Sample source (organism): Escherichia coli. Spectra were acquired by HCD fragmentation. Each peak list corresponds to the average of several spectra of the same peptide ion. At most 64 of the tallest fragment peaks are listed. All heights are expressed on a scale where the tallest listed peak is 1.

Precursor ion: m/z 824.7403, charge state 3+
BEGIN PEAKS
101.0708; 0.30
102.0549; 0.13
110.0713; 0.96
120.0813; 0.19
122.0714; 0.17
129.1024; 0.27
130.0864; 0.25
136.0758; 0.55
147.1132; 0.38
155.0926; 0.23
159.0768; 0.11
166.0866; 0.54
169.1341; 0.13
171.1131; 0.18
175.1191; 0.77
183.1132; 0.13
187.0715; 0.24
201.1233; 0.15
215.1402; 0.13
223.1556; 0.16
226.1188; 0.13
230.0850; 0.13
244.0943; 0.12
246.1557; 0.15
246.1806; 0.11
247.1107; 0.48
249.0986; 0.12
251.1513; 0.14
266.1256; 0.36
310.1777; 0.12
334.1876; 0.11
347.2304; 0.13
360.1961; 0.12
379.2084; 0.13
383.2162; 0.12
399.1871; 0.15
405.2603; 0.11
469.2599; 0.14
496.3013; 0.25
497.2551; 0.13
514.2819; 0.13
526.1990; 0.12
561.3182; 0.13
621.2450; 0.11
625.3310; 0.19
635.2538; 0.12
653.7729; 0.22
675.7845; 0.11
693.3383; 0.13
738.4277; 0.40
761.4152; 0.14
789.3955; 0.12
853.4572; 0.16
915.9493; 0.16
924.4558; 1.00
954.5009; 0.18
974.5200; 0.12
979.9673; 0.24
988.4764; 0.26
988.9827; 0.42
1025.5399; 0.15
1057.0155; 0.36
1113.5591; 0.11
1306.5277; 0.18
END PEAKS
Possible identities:
1. VM(ox)IHQPLGGYQGQATDIEIHAR with a sodium ion in place of a proton (+21.982 Da) (unlocalised) (0.90)
Protein: ATP-dependent Clp protease proteolytic subunit (clpP, P0A6G7)
Taxon: Escherichia coli
Matched peaks:
imm(Q): 101.0708
imm(E): 102.0549
imm(H): 110.0713
imm(Y): 136.0758
LG internal: 171.1131
y1: 175.1191
b2-64: 183.1132
IH-28 internal: 223.1556
QP internal: 226.1188
y2: 246.1557
b2: 247.1107
IH internal: 251.1513
HQ internal: 266.1256
b3: 360.1961
IHQ internal: 379.2084
y3: 383.2162
a4: 469.2599
y4: 496.3013
b4: 497.2551
b5-64: 561.3182
y6: 738.4277
b18-18^2: 979.9673
y18^2: 988.4764
y18^2 isotope: 988.9827
y19^2: 1057.0155
y20^2: 1113.5591